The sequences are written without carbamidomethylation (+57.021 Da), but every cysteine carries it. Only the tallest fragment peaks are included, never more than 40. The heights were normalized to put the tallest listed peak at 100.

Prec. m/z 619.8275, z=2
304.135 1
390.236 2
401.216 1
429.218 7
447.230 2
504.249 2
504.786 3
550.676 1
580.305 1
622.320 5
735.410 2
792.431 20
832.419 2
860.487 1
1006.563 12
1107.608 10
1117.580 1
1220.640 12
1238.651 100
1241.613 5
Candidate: MTK[+86.0368]GITMATAK [good]
PTMs: hydroxyisobutyrylation on K3 | Molecular formula: C52H95N13O17S2 | Calculated monoisotopic mass: 1237.6410 Da | Precursor error: -0.5 ppm | Cleavages seen: 6 of 10
Annotated peaks:
390.236 y(4)
622.320 y(6) +TM
735.410 y(7) +I
792.431 y(8) +G
1006.563 y(9) +K[+86.0368]
1107.608 y(10) +T
447.230 b(3) +MTK[+86.0368]
504.249 b(4) +G
429.218 b(3)-H2O
1238.651 p
304.135 internal-TMA

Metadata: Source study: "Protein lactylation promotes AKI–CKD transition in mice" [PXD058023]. The biological material was derived from Mus musculus. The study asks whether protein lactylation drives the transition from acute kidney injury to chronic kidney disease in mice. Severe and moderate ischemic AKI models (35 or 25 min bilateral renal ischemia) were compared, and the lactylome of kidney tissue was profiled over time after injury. Experimental condition: material: kidney. Enzyme used for proteolysis: trypsin. The instrument was timsTOF Pro. Fragments with a clear isotope pattern were recalculated as singly charged ions.